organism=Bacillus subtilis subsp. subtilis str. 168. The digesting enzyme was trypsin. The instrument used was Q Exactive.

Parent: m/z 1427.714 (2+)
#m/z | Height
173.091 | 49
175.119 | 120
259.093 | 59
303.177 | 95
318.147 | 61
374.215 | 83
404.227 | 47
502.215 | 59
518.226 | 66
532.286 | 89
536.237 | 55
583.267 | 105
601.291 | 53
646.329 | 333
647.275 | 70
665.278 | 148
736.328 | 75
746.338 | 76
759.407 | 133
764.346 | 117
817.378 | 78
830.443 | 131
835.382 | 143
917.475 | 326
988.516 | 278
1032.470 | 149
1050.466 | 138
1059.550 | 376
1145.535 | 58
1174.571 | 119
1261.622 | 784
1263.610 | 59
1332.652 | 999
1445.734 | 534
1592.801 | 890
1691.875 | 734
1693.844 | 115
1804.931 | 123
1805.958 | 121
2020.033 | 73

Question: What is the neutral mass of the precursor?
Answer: Result 2853.413 Da; calc: (m/z − 1.00728) × 2.

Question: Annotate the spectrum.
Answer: 175.119 (y1 +R); 303.177 (y2 +Q); 374.215 (y3 +A); 532.286 (y5 +GT); 646.329 (y6 +N); 759.407 (y7 +I); 830.443 (y8 +A); 917.475 (y9 +S); 988.516 (y10 +A); 1059.550 (y11 +A); 1174.571 (y12 +D); 1261.622 (y13 +S); 1332.652 (y14 +A); 1445.734 (y15 +L); 1592.801 (y16 +F); 1691.875 (y17 +V); 1804.931 (y18 +I); 2020.033 (y20 +NT); 536.237 (b5); 665.278 (b6 +E); 764.346 (b7 +V); 835.382 (b8 +A); 1050.466 (b10 +NT); 318.147 (b3-H2O); 518.226 (b5-H2O); 647.275 (b6-H2O); 746.338 (b7-H2O); 817.378 (b8-H2O); 1032.470 (b10-H2O); 1145.535 (b11-H2O); 173.091 (int(AT)); 259.093 (int(EE))

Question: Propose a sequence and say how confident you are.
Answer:
1. YATAEEVANTIVFLASDAASAINGTAQR - 0.99